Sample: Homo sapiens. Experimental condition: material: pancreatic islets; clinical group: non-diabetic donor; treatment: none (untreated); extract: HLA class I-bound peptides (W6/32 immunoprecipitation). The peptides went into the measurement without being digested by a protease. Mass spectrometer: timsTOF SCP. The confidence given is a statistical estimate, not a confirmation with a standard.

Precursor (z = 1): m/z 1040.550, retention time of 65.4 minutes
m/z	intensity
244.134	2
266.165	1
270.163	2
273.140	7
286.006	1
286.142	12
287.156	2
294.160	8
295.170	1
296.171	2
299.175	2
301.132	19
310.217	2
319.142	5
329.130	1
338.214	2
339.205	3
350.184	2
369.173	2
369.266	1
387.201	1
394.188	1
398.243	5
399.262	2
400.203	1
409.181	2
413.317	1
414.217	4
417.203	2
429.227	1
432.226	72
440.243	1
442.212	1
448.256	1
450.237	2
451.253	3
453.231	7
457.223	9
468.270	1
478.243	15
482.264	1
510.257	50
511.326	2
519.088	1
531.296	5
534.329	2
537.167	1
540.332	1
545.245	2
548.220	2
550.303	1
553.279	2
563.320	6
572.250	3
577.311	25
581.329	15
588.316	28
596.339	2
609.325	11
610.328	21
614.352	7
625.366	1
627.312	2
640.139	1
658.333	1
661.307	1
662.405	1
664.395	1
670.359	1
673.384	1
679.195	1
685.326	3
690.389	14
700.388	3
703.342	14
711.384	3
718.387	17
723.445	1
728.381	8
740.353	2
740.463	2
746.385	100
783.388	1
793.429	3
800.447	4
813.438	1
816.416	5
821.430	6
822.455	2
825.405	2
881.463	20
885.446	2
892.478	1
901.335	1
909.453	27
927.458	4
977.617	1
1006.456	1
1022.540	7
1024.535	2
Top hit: (-17.03)-QILDGVHYL (99%)
Mods: cyclisation to pyroglutamate on the N-terminus
Explained intensity: 68%
Bonds covered: 7 of 8
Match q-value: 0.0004
Measured neutral mass: 1039.543 Da
Order not fixed by the main ion series: Q1-I2
Matched peaks: 746.39 [b7]; 432.23 [y3]; 510.26 [b5]; 588.32 [y5]; 909.45 [b8]; 881.46 [a8]; 301.13 [HY internal]; 718.39 [a7]; 581.33 [a6]; 703.34 [y6]; 286.14 [LDG internal]; 609.33 [b6]; 457.22 [GVHY internal]; 728.38 [b7-H2O]; 294.16 [GVH internal]; 453.23 [b4]; 1022.54 [prec-H2O]; 273.14 [HY-CO internal]; 816.42 [y7]; 531.30 [y4]; 414.22 [y3-H2O]; 685.33 [y6-H2O]; 338.21 [b3]; 409.18 [DGVH internal]; 310.22 [a3]; 295.17 [y2]; 400.20 [VHY internal]; 482.26 [a5]